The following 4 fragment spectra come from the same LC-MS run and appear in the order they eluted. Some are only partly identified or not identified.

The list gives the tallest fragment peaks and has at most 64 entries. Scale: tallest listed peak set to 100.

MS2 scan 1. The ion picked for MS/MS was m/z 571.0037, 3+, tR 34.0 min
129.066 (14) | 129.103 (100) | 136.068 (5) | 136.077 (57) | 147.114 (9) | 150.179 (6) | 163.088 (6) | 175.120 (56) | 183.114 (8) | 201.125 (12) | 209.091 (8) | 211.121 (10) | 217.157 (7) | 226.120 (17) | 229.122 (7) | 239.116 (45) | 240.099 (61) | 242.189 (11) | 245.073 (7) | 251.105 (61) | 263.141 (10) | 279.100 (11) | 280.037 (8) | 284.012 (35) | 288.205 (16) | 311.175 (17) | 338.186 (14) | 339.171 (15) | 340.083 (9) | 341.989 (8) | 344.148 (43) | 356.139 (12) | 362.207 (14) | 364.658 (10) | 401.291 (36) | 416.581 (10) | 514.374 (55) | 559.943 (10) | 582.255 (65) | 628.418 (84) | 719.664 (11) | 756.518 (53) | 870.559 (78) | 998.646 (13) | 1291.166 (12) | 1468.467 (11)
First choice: QQVEDLKNKNLLLR (confidence 0.99)
Annotation: y1 = 175.120, y2 = 288.205, y3 = 401.291, y4 = 514.374, y5 = 628.418, y6 = 756.518, y7 = 870.559, y8 = 998.646, b2-H2O = 239.116, b2-NH3 = 240.099, b3-H2O = 338.186, b3-NH3 = 339.171, b5-H2O = 582.255, int(VE-CO) = 201.125, int(VE) = 229.122, int(LK) = 242.189, int(VED) = 344.148

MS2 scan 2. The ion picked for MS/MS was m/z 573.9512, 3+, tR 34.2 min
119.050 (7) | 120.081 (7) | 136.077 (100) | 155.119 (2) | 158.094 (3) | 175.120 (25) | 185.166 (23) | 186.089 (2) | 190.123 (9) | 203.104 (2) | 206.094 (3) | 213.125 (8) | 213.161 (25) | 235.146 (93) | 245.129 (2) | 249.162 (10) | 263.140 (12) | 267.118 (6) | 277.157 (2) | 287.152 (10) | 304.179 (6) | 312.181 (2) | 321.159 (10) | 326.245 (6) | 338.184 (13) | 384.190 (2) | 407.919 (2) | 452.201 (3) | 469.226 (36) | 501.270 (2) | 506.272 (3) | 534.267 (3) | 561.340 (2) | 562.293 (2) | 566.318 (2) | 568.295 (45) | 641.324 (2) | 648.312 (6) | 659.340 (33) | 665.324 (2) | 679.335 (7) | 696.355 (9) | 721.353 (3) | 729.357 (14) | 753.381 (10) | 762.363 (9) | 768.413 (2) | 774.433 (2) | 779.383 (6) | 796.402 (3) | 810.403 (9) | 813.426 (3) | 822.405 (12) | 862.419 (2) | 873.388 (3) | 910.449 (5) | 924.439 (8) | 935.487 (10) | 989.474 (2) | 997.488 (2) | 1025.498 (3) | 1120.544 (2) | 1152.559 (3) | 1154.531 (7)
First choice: YVFRTENGGQVMYR (confidence 0.99)
Annotation: y1 = 175.120, y2 = 338.184, y3 = 469.226, y4 = 568.295, y5 = 696.355, y6 = 753.381, y7 = 810.403, y8 = 924.439, y10 = 1154.531, y12(2+) = 729.357, b2 = 263.140, b4 = 566.318, b6 = 796.402, b7 = 910.449, b10 = 1152.559, y1-NH3 = 158.094, y2-NH3 = 321.159, y3-NH3 = 452.201, y5-NH3 = 679.335, b2-H2O = 245.129, b6-NH3 = 779.383, a2 = 235.146, a6 = 768.413, int(GQ) = 186.089, int(FR) = 304.179, int(FRTE) = 534.267, immonium F = 120.081, immonium Y = 136.077

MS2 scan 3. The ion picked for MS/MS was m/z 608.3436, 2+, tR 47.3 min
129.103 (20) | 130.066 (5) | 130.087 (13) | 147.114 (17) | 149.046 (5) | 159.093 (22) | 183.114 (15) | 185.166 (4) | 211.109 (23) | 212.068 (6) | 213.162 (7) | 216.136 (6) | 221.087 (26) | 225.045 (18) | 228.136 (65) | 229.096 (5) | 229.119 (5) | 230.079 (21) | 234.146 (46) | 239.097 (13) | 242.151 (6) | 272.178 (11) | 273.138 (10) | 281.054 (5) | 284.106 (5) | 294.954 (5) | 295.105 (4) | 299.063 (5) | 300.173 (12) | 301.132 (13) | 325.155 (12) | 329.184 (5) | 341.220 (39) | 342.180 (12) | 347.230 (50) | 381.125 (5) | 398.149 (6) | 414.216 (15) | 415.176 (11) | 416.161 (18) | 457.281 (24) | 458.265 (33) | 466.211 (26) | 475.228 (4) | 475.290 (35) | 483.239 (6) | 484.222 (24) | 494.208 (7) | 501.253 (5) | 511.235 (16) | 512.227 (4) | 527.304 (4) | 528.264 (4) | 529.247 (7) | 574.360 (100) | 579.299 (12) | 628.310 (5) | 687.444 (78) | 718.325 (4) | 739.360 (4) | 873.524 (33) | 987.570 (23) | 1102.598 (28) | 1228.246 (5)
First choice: IN[Deamidated]NWIVQLSK (confidence 0.65) / INN[Deamidated]WIVQLSK (confidence 0.30) / INNWIVQLSK isolated at M+1 (confidence 0.05)
Annotation under the best match: y1 = 147.114, y2 = 234.146, y3 = 347.230, y4 = 475.290, y5 = 574.360, y6 = 687.444, y7 = 873.524, y8 = 987.570, y9 = 1102.598, b2 = 229.119, b4 = 529.247, y1-H2O = 129.103, y1-NH3 = 130.087, y2-H2O = 216.136, y4-H2O = 457.281, y4-NH3 = 458.265, b2-H2O = 211.109, b3-H2O = 325.155, b4-H2O = 511.235, int(IV-CO) = 185.166, int(IV) = 213.162, int(VQ) = 228.136, int(N[Deamidated]N) = 230.079, int(QL) = 242.151, int(WI-CO) = 272.178, int(NW-CO) = 273.138, int(WI) = 300.173, int(NW) = 301.132, int(QLS) = 329.184, int(IVQ) = 341.220, int(NWI) = 414.216, int(N[Deamidated]NW) = 416.161, int(WIVQ) = 527.304, immonium W = 159.093

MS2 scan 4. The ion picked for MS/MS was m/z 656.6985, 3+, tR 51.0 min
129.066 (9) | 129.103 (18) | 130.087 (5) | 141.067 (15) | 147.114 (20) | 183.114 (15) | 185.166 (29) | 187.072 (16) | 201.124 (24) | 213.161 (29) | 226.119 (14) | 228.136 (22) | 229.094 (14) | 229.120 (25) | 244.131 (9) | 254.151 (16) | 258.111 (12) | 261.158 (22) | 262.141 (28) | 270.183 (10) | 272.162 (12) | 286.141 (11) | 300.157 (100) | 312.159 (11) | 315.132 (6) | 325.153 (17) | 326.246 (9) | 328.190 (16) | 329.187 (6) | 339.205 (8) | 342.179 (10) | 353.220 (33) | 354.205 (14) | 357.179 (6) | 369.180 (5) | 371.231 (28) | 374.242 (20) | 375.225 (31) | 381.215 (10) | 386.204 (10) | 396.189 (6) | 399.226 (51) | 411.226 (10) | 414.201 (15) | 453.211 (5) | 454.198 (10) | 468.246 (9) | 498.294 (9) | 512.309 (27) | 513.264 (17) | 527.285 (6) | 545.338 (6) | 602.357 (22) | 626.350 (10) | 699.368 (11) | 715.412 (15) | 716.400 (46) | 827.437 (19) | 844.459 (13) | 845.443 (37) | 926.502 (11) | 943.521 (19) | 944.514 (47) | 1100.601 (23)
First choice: ADLVIVGAEGVVENGGIIN[Deamidated]K (confidence 0.98)
Annotation: y1 = 147.114, y2 = 262.141, y3 = 375.225, y5 = 545.338, y6 = 602.357, y7 = 716.400, y8 = 845.443, y9 = 944.514, y11 = 1100.601, b2 = 187.072, b3 = 300.157, b4 = 399.226, b5 = 512.309, y1-H2O = 129.103, y1-NH3 = 130.087, y2-H2O = 244.131, y7-NH3 = 699.368, y8-H2O = 827.437, y9-H2O = 926.502, b4-H2O = 381.215, a3 = 272.162, a4 = 371.231, int(GA) = 129.066, int(LV-CO) = 185.166, int(DL-CO) = 201.124, int(LV) = 213.161, int(VGA) = 228.136, int(NGG) = 229.094, int(DL) = 229.120, int(GAE) = 258.111, int(IVG) = 270.183, int(EGV) = 286.141, int(GAEG) = 315.132, int(LVI) = 326.246, int(DLV) = 328.190, int(NGGI) = 342.179, int(VGAE) = 357.179

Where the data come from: The sample material stems from Homo sapiens. Cleaved with trypsin. Fragmentation by HCD.